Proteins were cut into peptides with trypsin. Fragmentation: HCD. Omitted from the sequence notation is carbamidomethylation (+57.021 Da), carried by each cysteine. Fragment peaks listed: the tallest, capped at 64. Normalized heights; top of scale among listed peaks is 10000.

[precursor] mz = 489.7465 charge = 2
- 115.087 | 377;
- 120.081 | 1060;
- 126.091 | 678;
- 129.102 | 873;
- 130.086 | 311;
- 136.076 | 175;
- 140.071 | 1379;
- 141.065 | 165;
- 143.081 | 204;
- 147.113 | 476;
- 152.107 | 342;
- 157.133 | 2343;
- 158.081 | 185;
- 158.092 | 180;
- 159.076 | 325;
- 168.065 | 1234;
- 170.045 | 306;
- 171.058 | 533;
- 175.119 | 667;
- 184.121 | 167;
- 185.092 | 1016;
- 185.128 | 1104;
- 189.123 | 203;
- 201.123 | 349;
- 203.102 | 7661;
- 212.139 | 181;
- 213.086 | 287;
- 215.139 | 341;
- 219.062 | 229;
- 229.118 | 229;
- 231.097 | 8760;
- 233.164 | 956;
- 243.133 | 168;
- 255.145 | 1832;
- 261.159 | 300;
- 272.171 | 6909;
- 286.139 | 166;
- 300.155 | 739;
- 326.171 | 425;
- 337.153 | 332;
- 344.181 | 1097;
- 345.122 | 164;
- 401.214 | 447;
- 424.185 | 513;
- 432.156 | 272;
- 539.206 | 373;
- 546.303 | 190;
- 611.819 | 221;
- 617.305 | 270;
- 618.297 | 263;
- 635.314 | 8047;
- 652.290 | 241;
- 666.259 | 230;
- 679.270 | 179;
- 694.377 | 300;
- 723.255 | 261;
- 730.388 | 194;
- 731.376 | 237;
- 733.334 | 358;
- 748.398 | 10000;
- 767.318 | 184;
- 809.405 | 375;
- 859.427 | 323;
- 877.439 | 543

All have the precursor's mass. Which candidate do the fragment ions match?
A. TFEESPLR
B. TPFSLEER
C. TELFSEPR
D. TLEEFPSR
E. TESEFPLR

Best fit: C

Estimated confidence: confident, 99%
Annotated peaks: 175.119: y(1) +R | 272.171: y(2) +P | 401.214: y(3) +E | 635.314: y(5) +FS | 748.398: y(6) +L | 877.439: y(7) +E | 231.097: b(2) +TE | 344.181: b(3) +L | 158.092: y(1)-17 | 255.145: y(2)-17 | 617.305: y(5)-18 | 730.388: y(6)-18 | 731.376: y(6)-17 | 859.427: y(7)-18 | 213.086: b(2)-18 | 326.171: b(3)-18 | 203.102: a(2) | 215.139: internal EL-28 | 233.164: internal LF-28 | 243.133: internal EL | 261.159: internal LF | 120.081: F immonium